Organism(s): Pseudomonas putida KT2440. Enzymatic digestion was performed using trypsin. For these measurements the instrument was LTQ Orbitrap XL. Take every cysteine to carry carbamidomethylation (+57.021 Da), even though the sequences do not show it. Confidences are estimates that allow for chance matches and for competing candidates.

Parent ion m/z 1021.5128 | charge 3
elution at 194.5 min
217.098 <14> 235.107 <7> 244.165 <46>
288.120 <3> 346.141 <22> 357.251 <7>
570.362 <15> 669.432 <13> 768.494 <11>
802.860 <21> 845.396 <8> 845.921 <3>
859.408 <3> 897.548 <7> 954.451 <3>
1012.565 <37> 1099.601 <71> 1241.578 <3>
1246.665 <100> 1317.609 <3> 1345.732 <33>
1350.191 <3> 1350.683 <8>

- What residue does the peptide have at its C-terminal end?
  Residue: lysine (K).

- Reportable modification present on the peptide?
  Yes, this peptide carries deamidation on N20.

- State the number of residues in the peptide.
  The peptide has 29 residues.

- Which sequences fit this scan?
  FSEPDVDDKGNITEGLVFSN[Deamidated]EVVGGVIPK (near certain, 98%)

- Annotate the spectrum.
  1246.665 y12; 1099.601 y11; 244.165 y2; 1012.565 y10; 1345.732 y13; 346.141 b3-H2O; 802.860 b15^2; 570.362 y6; 217.098 b2-H2O; 669.432 y7; 768.494 y8; 1350.683 y26^2 13C; 357.251 y3; 235.107 b2; 897.548 y9; 859.408 b16^2; 288.120 internal-TEG; 1317.609 b12; 1350.191 y26^2

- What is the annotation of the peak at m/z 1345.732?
  The ion y13 gives the peak at m/z 1345.732; it corresponds to the last 13 residues (VFSNEVVGGVIPK), charge 1+.

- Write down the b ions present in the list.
  b2, b12, b15 and b16.